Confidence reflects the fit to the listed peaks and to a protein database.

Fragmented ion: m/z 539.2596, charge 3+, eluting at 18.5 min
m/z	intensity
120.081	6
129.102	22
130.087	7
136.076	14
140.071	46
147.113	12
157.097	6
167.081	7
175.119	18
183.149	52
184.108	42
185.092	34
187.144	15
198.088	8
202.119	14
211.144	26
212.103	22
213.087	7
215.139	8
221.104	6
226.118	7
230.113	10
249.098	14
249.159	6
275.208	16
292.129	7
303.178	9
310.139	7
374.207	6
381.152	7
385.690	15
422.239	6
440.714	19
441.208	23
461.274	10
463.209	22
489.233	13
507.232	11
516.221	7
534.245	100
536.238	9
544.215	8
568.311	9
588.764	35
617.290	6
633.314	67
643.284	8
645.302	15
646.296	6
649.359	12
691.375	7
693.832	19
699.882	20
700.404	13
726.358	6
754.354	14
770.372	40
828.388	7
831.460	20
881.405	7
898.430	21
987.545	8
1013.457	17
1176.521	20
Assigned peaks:
- 136.076: Imm-Y
- 175.119: y1
- 183.149: internal-PL-28
- 202.119: a2
- 211.144: internal-PL
- 212.103: b2-18
- 213.087: b2-17
- 230.113: b2
- 303.178: y3
- 310.139: b3-17
- 374.207: internal-PLY
- 381.152: internal-DQH
- 385.690: y7^2
- 422.239: b4-18
- 441.208: y8-17^2
- 463.209: y4
- 489.233: internal-PLYD
- 507.232: y9^2
- 534.245: y5
- 544.215: internal-YDQH
- 588.764: y10^2
- 617.290: internal-PLYDQ
- 633.314: y6
- 645.302: y11^2
- 693.832: y12^2
- 754.354: internal-PLYDQH
- 770.372: y7
- 828.388: b7-18
- 881.405: y8-17
- 898.430: y8
- 1013.457: y9
- 1176.521: y10
Candidate: QTPLYDQHVAC(cam)GAR - almost certain, 99%
Modified residues: carbamidomethylation on C11
Monoisotopic mass: 1614.7573 Da
Bonds covered: 11 of 13
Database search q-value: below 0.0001
Precursor neutral mass: 1614.757 Da
Order not fixed by the main ion series: Q1-T2, G12-A13

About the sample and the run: Protease used: trypsin. Spectra were acquired by HCD fragmentation; the instrument was Q Exactive HF.